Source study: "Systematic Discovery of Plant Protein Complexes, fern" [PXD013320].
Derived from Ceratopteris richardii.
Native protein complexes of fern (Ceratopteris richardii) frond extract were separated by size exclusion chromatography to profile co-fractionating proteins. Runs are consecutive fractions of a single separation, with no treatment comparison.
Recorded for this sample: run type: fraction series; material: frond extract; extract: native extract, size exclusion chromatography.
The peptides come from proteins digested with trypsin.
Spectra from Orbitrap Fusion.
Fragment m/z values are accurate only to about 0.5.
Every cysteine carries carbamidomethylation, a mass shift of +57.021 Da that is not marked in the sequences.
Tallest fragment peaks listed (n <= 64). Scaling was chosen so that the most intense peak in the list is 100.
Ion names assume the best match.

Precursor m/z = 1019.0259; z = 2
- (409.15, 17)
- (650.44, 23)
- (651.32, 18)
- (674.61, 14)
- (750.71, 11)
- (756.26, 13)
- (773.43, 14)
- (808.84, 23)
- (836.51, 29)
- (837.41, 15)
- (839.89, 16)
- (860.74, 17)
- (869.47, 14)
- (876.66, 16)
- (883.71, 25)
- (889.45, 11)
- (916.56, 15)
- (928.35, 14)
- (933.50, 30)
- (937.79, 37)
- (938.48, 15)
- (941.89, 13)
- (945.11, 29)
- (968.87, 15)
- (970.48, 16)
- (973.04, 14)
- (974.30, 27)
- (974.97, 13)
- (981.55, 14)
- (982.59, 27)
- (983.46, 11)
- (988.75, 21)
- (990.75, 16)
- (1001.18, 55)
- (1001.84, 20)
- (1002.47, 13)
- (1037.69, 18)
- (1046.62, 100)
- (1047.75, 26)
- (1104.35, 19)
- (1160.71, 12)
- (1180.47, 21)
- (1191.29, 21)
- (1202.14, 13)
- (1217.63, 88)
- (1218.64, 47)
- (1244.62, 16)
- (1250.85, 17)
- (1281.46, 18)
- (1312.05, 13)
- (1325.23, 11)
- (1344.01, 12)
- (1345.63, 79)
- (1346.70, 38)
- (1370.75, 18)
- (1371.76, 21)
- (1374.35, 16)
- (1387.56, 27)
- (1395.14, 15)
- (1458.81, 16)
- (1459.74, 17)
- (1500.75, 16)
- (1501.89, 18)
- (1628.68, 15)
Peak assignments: 409.15 -> y3, 650.44 -> y5, 836.51 -> y6, 1046.62 -> y8, 1160.71 -> y9, 1217.63 -> y10, 1345.63 -> y11, 1458.81 -> y12, 1387.56 -> b12, 1500.75 -> b13, 1628.68 -> b14, 837.41 -> y6 M+1, 1047.75 -> y8 M+1, 1218.64 -> y10 M+1, 1346.70 -> y11 M+1, 1459.74 -> y12 M+1, 1501.89 -> b13 M+1
Leading candidate: TAQDYLQGNPLWLQYVK
Assignment confidence: 99%
PTMs: none
Formula: C95H141N23O27
Backbone bonds with an ion: 9 of 16
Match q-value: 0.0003
Protein: Small ribosomal subunit protein uS9c (KP509_15G045500, A0A8T2T6M5)
Organism: Ceratopteris richardii
Measured neutral mass: 2036.037 Da
Stretches of unproven order: T1-Y5, P10-L11, Y15-K17